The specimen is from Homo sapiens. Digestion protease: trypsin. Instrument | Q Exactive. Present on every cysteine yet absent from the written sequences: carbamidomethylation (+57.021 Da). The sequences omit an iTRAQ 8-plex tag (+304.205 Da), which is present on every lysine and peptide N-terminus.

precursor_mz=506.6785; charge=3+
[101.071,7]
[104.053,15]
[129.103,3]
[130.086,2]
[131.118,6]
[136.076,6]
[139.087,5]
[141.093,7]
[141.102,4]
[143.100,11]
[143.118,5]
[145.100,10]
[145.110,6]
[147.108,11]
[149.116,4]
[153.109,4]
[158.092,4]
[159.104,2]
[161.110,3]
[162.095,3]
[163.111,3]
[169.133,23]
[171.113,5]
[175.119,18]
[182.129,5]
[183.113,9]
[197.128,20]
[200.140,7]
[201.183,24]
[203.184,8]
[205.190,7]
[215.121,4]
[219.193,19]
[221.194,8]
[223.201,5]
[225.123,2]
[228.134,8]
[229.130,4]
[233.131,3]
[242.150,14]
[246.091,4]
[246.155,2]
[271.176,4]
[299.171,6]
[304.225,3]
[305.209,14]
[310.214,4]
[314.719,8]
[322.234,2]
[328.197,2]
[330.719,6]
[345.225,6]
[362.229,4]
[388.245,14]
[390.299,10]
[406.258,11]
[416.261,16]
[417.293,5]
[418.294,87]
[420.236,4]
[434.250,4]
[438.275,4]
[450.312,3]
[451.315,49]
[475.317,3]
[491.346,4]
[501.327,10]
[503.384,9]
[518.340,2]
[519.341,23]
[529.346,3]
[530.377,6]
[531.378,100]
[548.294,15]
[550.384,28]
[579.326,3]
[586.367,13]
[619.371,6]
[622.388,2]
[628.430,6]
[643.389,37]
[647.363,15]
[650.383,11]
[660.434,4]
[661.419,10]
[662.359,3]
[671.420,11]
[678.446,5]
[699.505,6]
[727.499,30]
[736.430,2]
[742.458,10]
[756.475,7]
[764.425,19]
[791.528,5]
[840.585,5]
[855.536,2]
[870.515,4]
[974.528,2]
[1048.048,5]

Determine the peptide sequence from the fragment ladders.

Precursor neutral mass is 1517.014 Da (m/z 506.6785, charge state 3+).

y series | from C-terminus | start H2O + H+ (19.018):
y1 451.315: +432.297 = K(+304.21)
y2 550.384: +99.069 = V
y3 678.446: +128.062 = Q
y4 791.528: +113.082 = L/I
MH+ exceeds the last y ion by 726.49, corresponding to unidentified residues

The b ions, taken from the N-terminus, build up from a proton (1.007):
b1 418.294: +417.287 = L/I with the terminal +304.21
b2 531.378: +113.084 = L/I
b3 628.430: +97.052 = P
b4 727.499: +99.069 = V
b5 840.585: +113.086 = L/I
Gap from the last b ion to MH+ - H2O: 659.43 = unidentified residues

Assigned peptide LIPVLQVK, theoretical mass 1517.017 Da. The steps do not tell L from I, so the letters chosen there are not shown by the ladders.

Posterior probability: 0.99
Ions assigned:
mz,ion
101.071,Imm-Q
305.209,cleaved tag
390.299,a1
418.294,b1
451.315,y1
503.384,a2
531.378,b2
550.384,y2
628.430,b3
660.434,y3-H2O
661.419,y3-NH3
678.446,y3
699.505,a4
727.499,b4
791.528,y4
840.585,b5
Probably mixed in: TLMNLGGLAVAR, 3+, precursor 507.30. Ions: y1 175.119, y2 246.155, y3 345.225, y4 416.261, b2 519.341, y5 529.346, y6 586.367, y7 643.389, b3 650.383, b4 764.425, y9 870.515